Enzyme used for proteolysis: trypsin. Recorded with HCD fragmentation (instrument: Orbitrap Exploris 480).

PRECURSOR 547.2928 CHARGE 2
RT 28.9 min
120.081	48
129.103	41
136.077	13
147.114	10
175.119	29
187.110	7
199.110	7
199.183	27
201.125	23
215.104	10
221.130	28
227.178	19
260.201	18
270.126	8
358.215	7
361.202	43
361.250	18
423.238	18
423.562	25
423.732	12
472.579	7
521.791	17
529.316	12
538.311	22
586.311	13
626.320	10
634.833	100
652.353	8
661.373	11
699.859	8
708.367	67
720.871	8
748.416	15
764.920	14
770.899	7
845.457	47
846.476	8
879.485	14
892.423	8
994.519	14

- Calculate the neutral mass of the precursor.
  From (m/z − 1.00728) × 2 we get 1092.571 Da.

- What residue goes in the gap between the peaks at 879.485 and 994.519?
  Taking the difference yields 115.034, in agreement with aspartate (D), residue mass 115.027.

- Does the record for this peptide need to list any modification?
  No reportable modification.

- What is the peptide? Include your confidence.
  VDNLNPFFK
P(correct): 99%

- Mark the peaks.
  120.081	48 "imm. F"
129.103	41 "y_1-H2O"
136.077	13 "unassigned"
147.114	10 "y_1"
175.119	29 "unassigned"
187.110	7 "a_2"
199.110	7 "unassigned"
199.183	27 "unassigned"
201.125	23 "unassigned"
215.104	10 "b_2"
221.130	28 "unassigned"
227.178	19 "unassigned"
260.201	18 "unassigned"
270.126	8 "unassigned"
358.215	7 "unassigned"
361.202	43 "unassigned"
361.250	18 "unassigned"
423.238	18 "unassigned"
423.562	25 "unassigned"
423.732	12 "unassigned"
472.579	7 "unassigned"
521.791	17 "unassigned"
529.316	12 "unassigned"
538.311	22 "y_4"
586.311	13 "unassigned"
626.320	10 "unassigned"
634.833	100 "unassigned"
652.353	8 "y_5"
661.373	11 "unassigned"
699.859	8 "unassigned"
708.367	67 "unassigned"
720.871	8 "unassigned"
748.416	15 "y_6-NH3"
764.920	14 "unassigned"
770.899	7 "unassigned"
845.457	47 "unassigned"
846.476	8 "unassigned"
879.485	14 "y_7"
892.423	8 "unassigned"
994.519	14 "y_8"

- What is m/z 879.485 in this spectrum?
  m/z 879.485: y_7, the last 7 residues (NLNPFFK), charge 1+.

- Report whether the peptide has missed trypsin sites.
  Zero.

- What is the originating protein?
  O-antigen ligase-related protein (DEACI_0241, A0A8S0Y1L6), residues 719 to 727.

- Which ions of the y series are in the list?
  y1, y4, y5, y7 and y8.